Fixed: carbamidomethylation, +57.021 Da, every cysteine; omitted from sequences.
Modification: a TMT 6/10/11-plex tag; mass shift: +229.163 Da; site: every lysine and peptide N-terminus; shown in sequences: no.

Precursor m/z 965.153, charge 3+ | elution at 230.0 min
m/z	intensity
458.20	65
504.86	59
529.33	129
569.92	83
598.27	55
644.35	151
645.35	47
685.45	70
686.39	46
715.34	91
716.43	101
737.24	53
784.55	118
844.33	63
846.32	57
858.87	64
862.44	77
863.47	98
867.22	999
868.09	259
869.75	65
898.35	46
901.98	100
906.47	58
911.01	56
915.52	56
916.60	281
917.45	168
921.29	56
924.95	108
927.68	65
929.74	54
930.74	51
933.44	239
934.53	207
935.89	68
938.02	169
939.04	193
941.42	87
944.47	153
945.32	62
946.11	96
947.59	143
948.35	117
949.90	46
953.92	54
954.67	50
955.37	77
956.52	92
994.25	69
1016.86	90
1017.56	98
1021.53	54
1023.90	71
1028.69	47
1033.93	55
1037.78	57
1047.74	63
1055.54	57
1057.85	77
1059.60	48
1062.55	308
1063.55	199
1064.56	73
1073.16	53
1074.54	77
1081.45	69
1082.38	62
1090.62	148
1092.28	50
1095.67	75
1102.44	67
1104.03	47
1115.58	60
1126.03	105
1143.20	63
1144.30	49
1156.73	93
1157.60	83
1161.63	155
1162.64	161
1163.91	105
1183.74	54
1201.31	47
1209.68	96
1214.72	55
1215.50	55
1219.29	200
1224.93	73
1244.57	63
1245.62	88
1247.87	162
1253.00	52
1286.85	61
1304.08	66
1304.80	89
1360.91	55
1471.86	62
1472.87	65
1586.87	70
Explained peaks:
* 529.33 = y5
* 644.35 = y6 +D
* 715.34 = y7 +A
* 862.44 = y8 +M[Oxidation]
* 933.44 = y9 +A
* 1062.55 = y10 +E
* 1161.63 = y11 +V
* 1055.54 = y20^2
* 956.52 = b8
* 1156.73 = b10 +TV
* 1471.86 = b13 +EDA
* 867.22 = b15^2 +NF
* 916.60 = b16^2 +V
* 1016.86 = b18^2 +EA
* 1126.03 = b20^2 +M[Oxidation]A
* 915.52 = y9-18
* 1209.68 = b22-18^2
* 685.45 = a5
* 784.55 = b6 or b14-18^2
* 645.35 = y6 13C
* 1063.55 = y10 13C
* 1157.60 = b10 13C
* 1472.87 = b13 13C
Possible sequences:
#1 LALADAGDTVEDANFVEAM[Oxidation]ADAGILR (firm)
Modifications: oxidation on M19 | Elemental formula: C121[13C]4H202N31[15N]O44S | Calculated monoisotopic mass: 2892.4378 Da | Matched intensity: 37% | From protein: Leucine--tRNA ligase, cytoplasmic (Lars1, Q5PPJ6) | Protein positions: 743-768 | Organism: Rattus norvegicus

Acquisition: Material from Rattus norvegicus was analysed. Experimental condition: strain: Han Wistar (RjHan:WI); time: 12 weeks on diet; diet: CDAA and CSAA animals mixed in one TMT plex. Cleaved with trypsin. The measurements used Orbitrap Fusion Lumos as the mass spectrometer and CID for fragmentation. Expect fragment mass errors of up to 0.5 m/z.